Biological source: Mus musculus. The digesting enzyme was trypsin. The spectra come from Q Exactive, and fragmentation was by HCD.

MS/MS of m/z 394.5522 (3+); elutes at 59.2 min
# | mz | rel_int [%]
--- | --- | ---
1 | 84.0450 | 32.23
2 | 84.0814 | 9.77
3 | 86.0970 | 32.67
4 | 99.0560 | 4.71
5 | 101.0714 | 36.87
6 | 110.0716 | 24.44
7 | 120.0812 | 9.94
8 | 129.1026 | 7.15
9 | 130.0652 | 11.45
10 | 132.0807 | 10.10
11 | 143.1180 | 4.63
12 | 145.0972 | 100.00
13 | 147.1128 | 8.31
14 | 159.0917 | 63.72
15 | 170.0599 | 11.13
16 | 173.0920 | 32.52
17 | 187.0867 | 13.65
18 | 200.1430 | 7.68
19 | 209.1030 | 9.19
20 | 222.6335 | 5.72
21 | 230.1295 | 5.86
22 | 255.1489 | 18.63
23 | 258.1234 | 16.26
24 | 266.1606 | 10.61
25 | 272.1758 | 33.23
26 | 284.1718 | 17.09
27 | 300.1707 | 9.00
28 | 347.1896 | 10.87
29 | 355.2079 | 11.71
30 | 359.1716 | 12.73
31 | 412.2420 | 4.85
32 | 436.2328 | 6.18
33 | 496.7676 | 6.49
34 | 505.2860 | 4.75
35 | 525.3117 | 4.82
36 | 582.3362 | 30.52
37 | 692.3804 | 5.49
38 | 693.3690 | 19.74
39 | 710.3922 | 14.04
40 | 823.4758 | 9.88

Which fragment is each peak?
84.0450	Imm-Q-NH3
84.0814	Imm-K-NH3
86.0970	Imm-L/I
101.0714	Imm-Q
110.0716	Imm-H
129.1026	y1-H2O
145.0972	a2
147.1128	y1
159.0917	Imm-W
173.0920	b2
209.1030	int AH
230.1295	int AW-CO
258.1234	int AW
266.1606	y2-H2O
272.1758	int WL-CO
284.1718	y2
300.1707	int WL
347.1896	y7-NH3²⁺
355.2079	y3
359.1716	b3
412.2420	y8²⁺
496.7676	y9-NH3²⁺
505.2860	y9²⁺
525.3117	y5
582.3362	y6
693.3690	y7-NH3
710.3922	y7
823.4758	y8

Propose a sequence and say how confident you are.
TAWLQGGLAHK
Posterior probability: 99%